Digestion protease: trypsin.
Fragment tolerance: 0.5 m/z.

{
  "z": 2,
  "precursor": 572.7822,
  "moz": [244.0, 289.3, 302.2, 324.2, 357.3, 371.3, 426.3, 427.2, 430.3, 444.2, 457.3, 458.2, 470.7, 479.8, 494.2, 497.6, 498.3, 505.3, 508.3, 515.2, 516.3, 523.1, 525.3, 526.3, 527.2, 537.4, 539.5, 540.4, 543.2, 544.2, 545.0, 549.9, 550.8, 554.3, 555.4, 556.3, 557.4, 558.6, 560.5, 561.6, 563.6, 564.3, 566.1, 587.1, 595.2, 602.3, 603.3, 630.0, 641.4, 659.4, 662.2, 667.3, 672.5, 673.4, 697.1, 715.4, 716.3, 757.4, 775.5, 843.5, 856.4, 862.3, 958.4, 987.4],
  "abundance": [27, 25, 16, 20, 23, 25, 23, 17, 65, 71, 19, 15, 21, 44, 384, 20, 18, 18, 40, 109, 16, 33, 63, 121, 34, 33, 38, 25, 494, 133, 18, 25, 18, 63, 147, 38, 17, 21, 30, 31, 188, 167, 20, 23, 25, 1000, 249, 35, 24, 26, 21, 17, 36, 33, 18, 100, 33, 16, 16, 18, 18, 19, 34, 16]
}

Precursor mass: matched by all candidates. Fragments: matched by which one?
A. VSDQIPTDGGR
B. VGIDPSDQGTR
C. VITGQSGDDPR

The peptide is VSDQIPTDGGR (A). For the b and y ions, the match counts are 12 for A, 1 for B and 2 for C.

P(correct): 99%
What each peak is: 289.3 -> y3, 430.3 -> b4, 479.8 -> y9++, 525.3 -> b5-H2O, 526.3 -> b5-NH3, 527.2 -> b5-NH3 13C, 543.2 -> b5, 544.2 -> b5 13C, 563.6 -> precursor-H2O++, 602.3 -> y6, 603.3 -> y6 13C, 715.4 -> y7, 716.3 -> y7 13C, 856.4 -> b8, 958.4 -> y9